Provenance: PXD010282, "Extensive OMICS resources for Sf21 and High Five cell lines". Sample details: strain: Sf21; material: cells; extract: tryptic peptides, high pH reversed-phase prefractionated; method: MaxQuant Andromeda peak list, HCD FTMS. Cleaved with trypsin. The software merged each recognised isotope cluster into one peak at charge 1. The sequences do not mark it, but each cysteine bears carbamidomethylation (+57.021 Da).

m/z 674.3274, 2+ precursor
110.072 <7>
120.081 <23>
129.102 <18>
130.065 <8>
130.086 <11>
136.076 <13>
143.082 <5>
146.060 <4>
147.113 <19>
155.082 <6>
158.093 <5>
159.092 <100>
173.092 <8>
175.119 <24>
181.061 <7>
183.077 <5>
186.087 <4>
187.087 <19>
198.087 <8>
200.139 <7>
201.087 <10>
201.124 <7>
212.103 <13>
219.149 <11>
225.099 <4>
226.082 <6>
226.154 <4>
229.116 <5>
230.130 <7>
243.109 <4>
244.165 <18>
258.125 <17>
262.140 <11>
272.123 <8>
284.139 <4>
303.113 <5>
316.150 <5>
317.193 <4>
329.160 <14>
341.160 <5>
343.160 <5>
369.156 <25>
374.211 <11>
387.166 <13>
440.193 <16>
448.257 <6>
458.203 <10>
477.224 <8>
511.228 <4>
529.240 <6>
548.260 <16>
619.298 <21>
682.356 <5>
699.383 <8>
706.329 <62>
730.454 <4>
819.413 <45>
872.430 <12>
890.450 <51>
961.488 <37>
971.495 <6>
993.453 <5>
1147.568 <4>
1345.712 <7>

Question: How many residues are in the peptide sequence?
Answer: The peptide is 13 residues long.

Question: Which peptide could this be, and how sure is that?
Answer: EAWAALSAACAAR, confident, 99%

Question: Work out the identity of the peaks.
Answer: 143.08 internal AA | 158.09 y1-NH3 | 159.09 W immonium | 173.09 a2 | 175.12 y1 | 183.08 b2-H2O | 201.09 b2 | 201.12 internal LS | 230.13 internal AW-CO | 258.13 internal AW | 303.11 internal AAC | 317.19 y3 | 329.16 internal AWA | 369.16 b3-H2O | 387.17 b3 | 440.19 b4-H2O | 458.20 b4 | 477.22 y4 | 511.23 b5-H2O | 529.24 b5 | 548.26 y5 | 619.30 y6 | 706.33 y7 | 819.41 y8 | 890.45 y9 | 961.49 y10 | 1147.57 y11

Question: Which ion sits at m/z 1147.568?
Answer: What appears at m/z 1147.568 is y11, namely the last 11 residues (WAALSAACAAR), charge 1+.

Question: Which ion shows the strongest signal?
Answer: Ion: W immonium. m/z: 159.092. Corresponds to the immonium ion of tryptophan.

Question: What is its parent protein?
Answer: Spectrin beta chain, non-erythrocytic 2 (LOC118267743, A0A9R0DMT1, Spodoptera frugiperda), residues 1891 to 1903; it is shared, with other genes numbering 1.

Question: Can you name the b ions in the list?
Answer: b2, b3, b4 and b5.